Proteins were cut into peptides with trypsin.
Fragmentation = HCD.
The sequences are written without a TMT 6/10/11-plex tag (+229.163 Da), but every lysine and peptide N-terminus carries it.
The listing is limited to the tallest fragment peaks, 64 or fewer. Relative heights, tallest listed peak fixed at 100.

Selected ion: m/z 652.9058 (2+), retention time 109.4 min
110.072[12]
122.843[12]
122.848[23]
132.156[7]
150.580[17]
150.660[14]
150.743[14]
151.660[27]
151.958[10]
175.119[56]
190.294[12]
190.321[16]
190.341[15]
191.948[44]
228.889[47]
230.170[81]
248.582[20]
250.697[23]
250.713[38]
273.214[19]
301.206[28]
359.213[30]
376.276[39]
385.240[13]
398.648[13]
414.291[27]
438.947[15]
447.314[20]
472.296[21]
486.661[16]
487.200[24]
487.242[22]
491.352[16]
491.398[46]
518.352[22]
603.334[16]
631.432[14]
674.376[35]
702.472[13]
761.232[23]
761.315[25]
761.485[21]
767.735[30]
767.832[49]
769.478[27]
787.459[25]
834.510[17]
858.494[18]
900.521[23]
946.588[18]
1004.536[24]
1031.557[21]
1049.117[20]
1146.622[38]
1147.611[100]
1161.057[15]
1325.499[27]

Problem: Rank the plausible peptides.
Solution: ELMALAAK (confident)

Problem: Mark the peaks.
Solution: [(230.170, "tag ion"), (376.276, "y1"), (674.376, "b4"), (359.213, "b1"), (787.459, "b5"), (518.352, "y3"), (472.296, "b2"), (447.314, "y2"), (946.588, "y7"), (858.494, "b6"), (603.334, "b3"), (631.432, "y4"), (702.472, "y5")]

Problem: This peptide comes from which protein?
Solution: UvrABC system protein C (uvrC, A0A2A5L9F5), residues 336 to 343.

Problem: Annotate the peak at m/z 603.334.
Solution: The signal at m/z 603.334 is annotated b3: the first 3 residues (ELM), charge 1+.

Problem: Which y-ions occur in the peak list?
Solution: y1, y2, y3, y4, y5 and y7.